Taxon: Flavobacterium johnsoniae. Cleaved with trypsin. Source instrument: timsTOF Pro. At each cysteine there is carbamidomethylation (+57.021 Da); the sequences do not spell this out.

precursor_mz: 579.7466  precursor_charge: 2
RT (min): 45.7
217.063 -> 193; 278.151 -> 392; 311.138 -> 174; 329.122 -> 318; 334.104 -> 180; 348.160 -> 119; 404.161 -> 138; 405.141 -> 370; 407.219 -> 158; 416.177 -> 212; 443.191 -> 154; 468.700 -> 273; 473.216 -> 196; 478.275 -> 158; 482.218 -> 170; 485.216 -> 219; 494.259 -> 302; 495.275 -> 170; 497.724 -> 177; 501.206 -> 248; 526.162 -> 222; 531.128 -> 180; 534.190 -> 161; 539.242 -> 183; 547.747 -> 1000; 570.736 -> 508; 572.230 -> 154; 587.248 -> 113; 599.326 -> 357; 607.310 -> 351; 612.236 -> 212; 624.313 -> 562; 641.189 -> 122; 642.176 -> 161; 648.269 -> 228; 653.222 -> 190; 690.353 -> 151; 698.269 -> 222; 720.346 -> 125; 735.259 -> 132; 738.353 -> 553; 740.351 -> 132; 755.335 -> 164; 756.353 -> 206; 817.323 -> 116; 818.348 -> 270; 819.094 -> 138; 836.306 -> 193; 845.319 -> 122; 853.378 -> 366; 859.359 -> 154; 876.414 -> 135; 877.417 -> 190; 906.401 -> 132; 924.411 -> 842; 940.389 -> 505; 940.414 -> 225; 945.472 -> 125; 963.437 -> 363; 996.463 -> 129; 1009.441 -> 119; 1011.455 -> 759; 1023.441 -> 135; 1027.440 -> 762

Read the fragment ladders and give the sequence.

Precursor m/z = 579.7466, charge = 2+, neutral mass = 1157.479 Da.

y ions read from the C-terminal end; the starting point is water plus a proton (19.018):
y2 278.151: +259.133 = possibly K + M
y4 478.275: +200.124 = possibly L/I + S, or T + V
y5 607.310: +129.035 = E
y6 738.353: +131.043 = M
y7 853.378: +115.025 = D
y8 924.411: +71.033 = A
y9 1011.455: +87.044 = S
The last y ion falls 147.03 short of MH+, which corresponds to M(+15.99)

These steps get as far as M[Oxidation]SADME<gap 200.124><gap 259.133>, leaving the gaps open.

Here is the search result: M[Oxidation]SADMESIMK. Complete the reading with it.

- SI: calculated 200.116, observed 200.124
- MK: calculated 259.135, observed 259.133
Its calculated mass is 1157.477 Da, and the precursor gives 1157.479.

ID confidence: 0.99
What each peak is: y2 at 278.151, y4 at 478.275, y5 at 607.310, y6 at 738.353, y7 at 853.378, y8 at 924.411, y9 at 1011.455, y6-H2O at 720.346, y8-H2O at 906.401, y9-NH3^2 at 497.724, b2-H2O at 217.063, prec-CH4SO^2 at 547.747, prec-H2O^2 at 570.736, int(SADM) at 405.141